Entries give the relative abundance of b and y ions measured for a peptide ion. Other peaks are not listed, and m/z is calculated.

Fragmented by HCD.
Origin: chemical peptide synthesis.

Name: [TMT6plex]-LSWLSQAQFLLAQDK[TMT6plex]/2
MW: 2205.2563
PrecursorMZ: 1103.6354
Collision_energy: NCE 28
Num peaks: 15
343.254 31 b1
376.276 100 y1
430.286 23 b2
491.303 23 y2
616.366 23 b3
619.361 23 y3
690.398 38 y4
729.450 31 b4
803.482 15 y5
816.482 15 b5
916.567 15 y6
944.540 15 b6
1015.577 15 b7
1063.635 8 y7
1143.636 8 b8

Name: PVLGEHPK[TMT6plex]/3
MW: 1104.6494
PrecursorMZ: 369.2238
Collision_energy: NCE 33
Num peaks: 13
197.128 11 b2
237.168 16 y2^2
305.697 16 y3^2
310.213 2 b3
370.219 3 y4^2
376.276 24 y1
398.729 10 y5^2
455.271 15 y6^2
473.328 100 y2
496.277 2 b5
504.806 7 y7^2
610.387 3 y3
796.451 3 y5

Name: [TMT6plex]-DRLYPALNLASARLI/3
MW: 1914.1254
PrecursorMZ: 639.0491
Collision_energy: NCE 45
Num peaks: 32
132.102 6 y1
245.186 9 y2
251.153 65 b2^2
307.695 9 b3^2
345.197 19 b1
389.226 22 b4^2
401.287 6 y3
437.753 47 b5^2
472.324 10 y4
473.271 58 b6^2
501.298 13 b2
529.813 34 b7^2
559.356 35 y5
586.835 100 b8^2
614.382 6 b3
630.393 69 y6
643.377 21 b9^2
678.896 11 b10^2
722.411 4 b11^2
743.477 22 y7
757.930 4 b12^2
777.446 11 b4
785.975 3 y14^2
857.520 36 y8
874.498 3 b5
945.536 15 b6
970.604 11 y9
1041.641 8 y10
1058.620 6 b7
1138.694 13 y11
1172.662 12 b8
1301.758 3 y12

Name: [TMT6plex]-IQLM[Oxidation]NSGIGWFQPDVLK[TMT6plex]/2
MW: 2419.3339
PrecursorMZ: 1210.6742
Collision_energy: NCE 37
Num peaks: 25
343.254 52 b1
376.276 80 y1
471.313 86 b2
489.360 42 y2
584.397 41 b3
588.428 62 y3
703.455 6 y4
731.432 6 b4
800.508 100 y5
845.475 4 b5
928.567 12 y6
932.507 5 b6
989.529 8 b7
1075.635 19 y7
1102.613 7 b8
1159.634 6 b9
1261.714 5 y8
1318.736 17 y9
1345.714 2 b10
1431.820 2 y10
1488.841 4 y11
1492.782 2 b11
1575.873 2 y12
1620.841 1 b12
1689.916 2 y13

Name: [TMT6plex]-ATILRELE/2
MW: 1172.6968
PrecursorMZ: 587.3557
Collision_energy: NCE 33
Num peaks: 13
148.060 25 y1
261.145 25 y2
301.207 36 b1
392.766 65 b5^2
402.255 20 b2
457.287 85 b6^2
513.829 100 b7^2
515.339 54 b3
546.288 11 y4
628.423 44 b4
659.372 9 y5
772.456 18 y6
873.504 37 y7

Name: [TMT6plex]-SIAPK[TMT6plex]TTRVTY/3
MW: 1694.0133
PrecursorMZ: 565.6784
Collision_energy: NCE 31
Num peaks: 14
182.081 28 y1
283.129 47 y2
317.202 37 b1
430.286 47 b2
478.321 100 b5^2
501.323 78 b3
528.845 38 b6^2
579.368 40 b7^2
597.856 68 y8^2
633.374 60 y9^2
657.419 12 b8^2
689.916 65 y10^2
740.394 8 y6
1194.704 15 y8

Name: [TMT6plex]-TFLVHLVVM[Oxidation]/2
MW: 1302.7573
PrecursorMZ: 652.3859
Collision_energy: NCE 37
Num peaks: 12
166.053 12 y1
265.122 11 y2
331.218 2 b1
413.746 1 y7^2
414.252 100 b5^2
470.795 25 b6^2
478.286 7 b2
520.329 7 b7^2
591.370 31 b3
690.439 100 b4
827.498 16 b5
940.582 3 b6

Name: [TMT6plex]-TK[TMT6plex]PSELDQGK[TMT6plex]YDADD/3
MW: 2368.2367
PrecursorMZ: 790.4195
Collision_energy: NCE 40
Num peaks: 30
134.045 3 y1
249.072 7 y2
320.109 2 y3
331.218 24 b1
344.742 32 b2^2
393.268 2 b3^2
436.784 14 b4^2
501.305 68 b5^2
557.847 15 b6^2
615.361 100 b7^2
679.390 13 b8^2
688.476 22 b2
707.901 11 b9^2
872.561 5 b4
886.530 2 b10^2
955.457 7 y6
1001.603 14 b5
1012.478 19 y7
1020.020 3 y14^2
1025.575 3 b12^2
1114.687 4 b6
1140.537 16 y8
1229.714 19 b7
1255.564 10 y9
1357.773 4 b8
1368.648 5 y10
1414.794 4 b9
1497.691 1 y11
1584.723 1 y12
1681.775 7 y13

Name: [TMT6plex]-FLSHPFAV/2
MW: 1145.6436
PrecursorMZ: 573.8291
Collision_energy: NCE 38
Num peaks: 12
118.086 2 y1
189.123 5 y2
336.192 6 y3
357.710 56 b4^2
377.239 21 b1
406.237 11 b5^2
433.245 16 y4
479.771 18 b6^2
490.323 30 b2
515.290 6 b7^2
577.355 100 b3
714.414 81 b4